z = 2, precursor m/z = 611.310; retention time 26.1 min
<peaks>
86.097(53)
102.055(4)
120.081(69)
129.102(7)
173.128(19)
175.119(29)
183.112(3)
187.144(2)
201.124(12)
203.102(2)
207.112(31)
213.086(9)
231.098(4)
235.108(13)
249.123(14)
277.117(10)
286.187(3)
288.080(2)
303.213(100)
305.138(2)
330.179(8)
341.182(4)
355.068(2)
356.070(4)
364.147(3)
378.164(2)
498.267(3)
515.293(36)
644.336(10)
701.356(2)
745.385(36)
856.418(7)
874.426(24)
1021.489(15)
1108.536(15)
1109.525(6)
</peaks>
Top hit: ISFETEPDKR [0.99]
PTMs: none
Explained intensity: 95%
Measured neutral mass: 1220.605 Da
Stretches of unproven order: P7-D8
Identified fragments: 303.213 (y2), 120.081 (F immonium), 86.097 (L/I immonium), 515.293 (y4), 745.385 (y6), 207.112 (internal SF-CO), 175.119 (y1), 874.426 (y7), 173.128 (a2), 1108.536 (y9), 1021.489 (y8), 249.123 (internal FE-CO), 235.108 (internal SF), 201.124 (b2), 277.117 (internal FE), 644.336 (y5), 213.086 (internal PD), 330.179 (b3-H2O), 856.418 (y7-H2O), 102.055 (E immonium), 341.182 (internal PDK), 231.098 (internal ET), 183.112 (b2-H2O), 364.147 (internal SFE), 498.267 (y4-NH3), 286.187 (y2-NH3), 378.164 (internal FET), 203.102 (internal ET-CO)

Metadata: Material from Hyphomicrobium sp. MC8b was analysed. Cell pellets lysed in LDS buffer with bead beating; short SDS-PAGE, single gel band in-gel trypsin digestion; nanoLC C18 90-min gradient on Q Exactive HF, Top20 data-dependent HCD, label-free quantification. Experimental condition: strain: MC8b; material: cells; medium: mineral minimal medium; time: exponential phase; genome: PRJEB40967. Protease: trypsin. Note that the instrument was Q Exactive HF.